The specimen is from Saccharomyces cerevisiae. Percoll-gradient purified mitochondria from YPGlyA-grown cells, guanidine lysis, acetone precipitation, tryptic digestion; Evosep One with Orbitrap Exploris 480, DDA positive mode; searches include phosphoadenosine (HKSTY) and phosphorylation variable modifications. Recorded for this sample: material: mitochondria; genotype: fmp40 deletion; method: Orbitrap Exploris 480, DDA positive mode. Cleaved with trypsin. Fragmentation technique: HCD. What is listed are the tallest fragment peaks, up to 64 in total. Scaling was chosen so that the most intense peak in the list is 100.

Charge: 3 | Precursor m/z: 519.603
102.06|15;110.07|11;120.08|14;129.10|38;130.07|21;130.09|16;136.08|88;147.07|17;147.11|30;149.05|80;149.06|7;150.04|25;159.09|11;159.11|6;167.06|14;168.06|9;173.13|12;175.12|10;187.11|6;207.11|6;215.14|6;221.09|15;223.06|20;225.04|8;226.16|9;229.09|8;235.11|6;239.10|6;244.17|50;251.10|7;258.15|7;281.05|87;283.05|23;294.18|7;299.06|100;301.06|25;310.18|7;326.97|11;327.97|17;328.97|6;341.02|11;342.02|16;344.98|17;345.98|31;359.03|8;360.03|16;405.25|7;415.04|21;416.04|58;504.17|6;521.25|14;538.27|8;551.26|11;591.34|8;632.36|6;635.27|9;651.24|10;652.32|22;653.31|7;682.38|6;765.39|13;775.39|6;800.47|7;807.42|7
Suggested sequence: KYLWSNINNNYK
How sure: 0.99
Competing matches: none in contention
Modifications: none; Theoretical neutral mass: 1555.7783 Da; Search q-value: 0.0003; Source protein: Small ribosomal subunit protein uS3m (VAR1, P02381); Species: Saccharomyces cerevisiae
Ion assignments: immonium Y (136.08); y1-H2O (129.10); y1 (147.11); y5 (652.32); y1-NH3 (130.09); y6 (765.39); immonium W (159.09); y5-NH3 (635.27); b4 (591.34); y4 (538.27); y2 (310.18); b3 (405.25); b6-NH3 (775.39)